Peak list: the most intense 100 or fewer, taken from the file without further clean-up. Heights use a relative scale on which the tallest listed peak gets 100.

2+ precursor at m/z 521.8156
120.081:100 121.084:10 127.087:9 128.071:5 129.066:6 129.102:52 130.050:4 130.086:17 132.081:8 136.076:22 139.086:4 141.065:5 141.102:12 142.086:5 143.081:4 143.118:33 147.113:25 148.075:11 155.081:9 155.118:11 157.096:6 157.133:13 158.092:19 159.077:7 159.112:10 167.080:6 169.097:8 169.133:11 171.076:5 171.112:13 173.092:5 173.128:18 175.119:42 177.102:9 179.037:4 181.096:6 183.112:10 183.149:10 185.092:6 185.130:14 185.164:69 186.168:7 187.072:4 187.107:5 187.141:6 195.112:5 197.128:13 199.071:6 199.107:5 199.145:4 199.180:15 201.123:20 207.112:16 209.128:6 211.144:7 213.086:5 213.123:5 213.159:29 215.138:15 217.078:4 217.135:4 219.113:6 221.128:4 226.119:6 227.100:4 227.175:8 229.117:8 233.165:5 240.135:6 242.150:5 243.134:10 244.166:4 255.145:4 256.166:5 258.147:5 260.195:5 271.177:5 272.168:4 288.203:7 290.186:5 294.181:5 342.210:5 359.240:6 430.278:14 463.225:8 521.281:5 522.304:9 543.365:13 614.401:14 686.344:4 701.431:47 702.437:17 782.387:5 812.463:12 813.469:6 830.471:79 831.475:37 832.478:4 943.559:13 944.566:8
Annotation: [(175.119, "y1+ +R"), (288.203, "y2+ +I"), (359.240, "y3+ +A"), (430.278, "y4+ +A"), (543.365, "y5+ +L"), (614.401, "y6+ +A"), (701.431, "y7+ +S"), (830.471, "y8+ +Q(deam)"), (943.559, "y9+ +L"), (213.159, "b2+ +VL"), (158.092, "y1-NH3+"), (271.177, "y2-NH3+"), (812.463, "y8-H2O+"), (185.164, "a2+"), (256.166, "internal-ALA"), (186.168, "a2+ 13C"), (702.437, "y7+ 13C"), (813.469, "y8-H2O+ 13C"), (831.475, "y8+ 13C"), (832.478, "y8+ 13C2"), (944.566, "y9+ 13C")]
Shortlist:
1) VLQ(deam)SALAAIR (prob. 0.99)
Theoretical neutral mass: 1041.6182 Da
Precursor error: -1.5 ppm
Matched intensity: 36%
Backbone bonds with an ion: 9 of 9
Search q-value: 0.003
Source protein: Interleukin enhancer-binding factor 2 (ILF2, Q12905)
Taxon: Homo sapiens
Observed mass: 1041.617 Da

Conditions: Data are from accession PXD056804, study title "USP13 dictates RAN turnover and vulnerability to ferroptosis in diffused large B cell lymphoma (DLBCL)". Species of origin: Homo sapiens. Sample conditions: strain: HEK293T; material: cells; genotype: empty vector; medium: DMEM with 10% fetal bovine serum; time: 48 h after transfection. Proteins were cut into peptides with trypsin. For these measurements the instrument was Q Exactive and fragmentation was done by HCD.